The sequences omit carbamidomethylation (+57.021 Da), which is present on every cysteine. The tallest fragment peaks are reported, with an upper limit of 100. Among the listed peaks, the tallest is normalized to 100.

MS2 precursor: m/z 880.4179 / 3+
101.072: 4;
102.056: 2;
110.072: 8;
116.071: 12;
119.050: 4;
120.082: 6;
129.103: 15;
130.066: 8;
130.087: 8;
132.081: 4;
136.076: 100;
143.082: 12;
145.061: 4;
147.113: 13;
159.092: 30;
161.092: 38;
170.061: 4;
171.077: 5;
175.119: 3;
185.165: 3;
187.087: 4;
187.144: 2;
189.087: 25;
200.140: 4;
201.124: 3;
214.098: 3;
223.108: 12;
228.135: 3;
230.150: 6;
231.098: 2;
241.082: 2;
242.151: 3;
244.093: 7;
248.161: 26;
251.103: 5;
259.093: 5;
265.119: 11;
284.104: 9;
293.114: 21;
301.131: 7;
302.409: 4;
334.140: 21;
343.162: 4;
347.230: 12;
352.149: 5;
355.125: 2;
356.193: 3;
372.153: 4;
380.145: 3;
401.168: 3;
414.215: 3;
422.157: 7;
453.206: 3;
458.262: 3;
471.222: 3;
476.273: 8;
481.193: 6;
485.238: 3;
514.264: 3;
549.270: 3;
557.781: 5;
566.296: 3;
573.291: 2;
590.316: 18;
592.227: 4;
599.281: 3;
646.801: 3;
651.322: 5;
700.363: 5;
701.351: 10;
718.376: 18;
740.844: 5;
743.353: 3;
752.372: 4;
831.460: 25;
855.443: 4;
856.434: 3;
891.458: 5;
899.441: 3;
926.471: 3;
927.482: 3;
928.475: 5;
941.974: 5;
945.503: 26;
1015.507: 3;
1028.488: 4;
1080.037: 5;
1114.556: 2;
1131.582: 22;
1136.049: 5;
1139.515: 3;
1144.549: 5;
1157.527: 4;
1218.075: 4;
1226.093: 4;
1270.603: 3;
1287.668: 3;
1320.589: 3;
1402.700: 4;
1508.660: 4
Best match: TSYEEFTHK[+114.0429]DGVWNLQNEVTK (prob. 99%)
Chemical formula: C116H171N31O40 | Explained intensity: 84% | Protein: Pre-mRNA-processing-splicing factor 8 (PRPF8, Q6P2Q9) | Residues: 1202-1222 | Taxon: Homo sapiens | Precursor neutral mass: 2638.232 Da | Residues the ladder does not order: T1-S2, H8-K9, G11-V12
Explained peaks: 136.076: immonium Y, 161.092: a2, 159.092: immonium W, 248.161: y2, 945.503: y8, 189.087: b2, 831.460: y7, 1131.582: y9, 334.140: b3-H2O, 293.114: int. YE, 590.316: y5, 718.376: y6, 129.103: y1-H2O, 147.113: y1, 116.071: y2-NH3^2+, 223.108: int. SY-CO, 347.230: y3, 265.119: int. YE-CO, 701.351: y6-NH3, 476.273: y4, 130.087: y1-NH3, 110.072: immonium H, 301.131: int. WN, 244.093: int. NE, 422.157: int. YEE, 230.150: y2-H2O, 481.193: b4, 120.082: immonium F, 352.149: b3, 259.093: int. EE, 1080.037: y17^2+, 251.103: int. SY, 557.781: y9-NH3^2+, 941.974: y15^2+, 928.475: y8-NH3, 891.458: y14^2+, 171.077: b2-H2O, 1144.549: y18^2+, 700.363: y6-H2O, 1136.049: y18-NH3^2+, 372.153: int. QNE, 101.072: immonium Q, 200.140: int. NL-CO, 1226.093: y19^2+, 343.162: int. NEV, 592.227: b5-H2O, 1402.700: y12, 1508.660: b12, 1287.668: y11, 414.215: int. WNL, 514.264: int. K[+114.0429]DGV, 356.193: int. NLQ, 485.238: int. LQNE, 927.482: y8-H2O, 242.151: int. LQ, 566.296: y9^2+, 1015.507: y16^2+, 458.262: y4-H2O, 380.145: int. SYE, 228.135: int. NL, 471.222: int. QNEV, 201.124: int. VT, 241.082: int. EE-H2O, 573.291: y5-NH3, 102.056: immonium E, 231.098: int. EE-CO, 1114.556: y9-NH3

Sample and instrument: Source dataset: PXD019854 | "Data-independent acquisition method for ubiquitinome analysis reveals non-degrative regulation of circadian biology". The sample was sourced from Homo sapiens. Sample conditions: strain: U2OS; material: cells; treatment: MG132 (proteasome inhibitor); dose: 10 µM; time: 4 h; medium: DMEM with 10% fetal bovine serum; extract: diGly (K-ε-GG) antibody enrichment; fraction: pool P2. enzyme=trypsin. MS instrument: Q Exactive | fragmentation: HCD.